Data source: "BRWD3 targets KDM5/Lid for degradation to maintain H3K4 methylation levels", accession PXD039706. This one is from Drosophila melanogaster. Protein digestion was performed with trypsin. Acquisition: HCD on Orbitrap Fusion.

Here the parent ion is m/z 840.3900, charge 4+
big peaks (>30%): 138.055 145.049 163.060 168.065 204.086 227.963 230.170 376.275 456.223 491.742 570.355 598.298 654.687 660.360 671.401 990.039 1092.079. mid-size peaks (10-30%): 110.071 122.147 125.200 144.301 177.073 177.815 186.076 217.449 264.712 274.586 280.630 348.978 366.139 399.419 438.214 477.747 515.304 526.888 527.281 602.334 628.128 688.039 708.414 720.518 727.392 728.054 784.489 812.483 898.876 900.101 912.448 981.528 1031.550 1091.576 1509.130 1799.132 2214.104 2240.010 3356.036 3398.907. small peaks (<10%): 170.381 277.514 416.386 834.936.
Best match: (+229.16)-DAVSHGDAVN(+1378.48)ITGHK(+229.16) with an M+1 precursor - 0.90
Modified residues: a TMT 6/10/11-plex tag on the N-terminus, an N-glycan of composition HexNAc2Hex6 on N10 and a TMT 6/10/11-plex tag on K15
Chemical formula: C131[13C]8H227N25[15N]2O67
Calculated mass: 3356.5395 Da
Share of listed intensity explained: 56%
Bonds covered: 8 of 14
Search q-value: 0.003
Protein: Female sterile (1) M3 (fs(1)M3, Q9W451)
Precursor neutral mass: 3357.531 Da (M+1 peak)
Residues whose order the peaks leave open: D1-V3, H5-D7, V9-N10, G13-H14
Fragment ions: 110.07 imm(H), 138.06 HexNAc fragment, 168.07 HexNAc-2H2O, 186.08 HexNAc-H2O, 204.09 HexNAc, 230.17 tag ion, 366.14 HexHexNAc, 376.28 y1, 456.22 b7^2+, 491.74 b8^2+, 515.30 b3, 570.36 y3, 598.30 b10^2+, 602.33 b4, 660.36 Y0^3+, 671.40 y4, 728.05 Y1^3+, 784.49 y5, 990.04 Y0^2+, 1091.58 Y1^2+, 1092.08 Y1^2+ 13C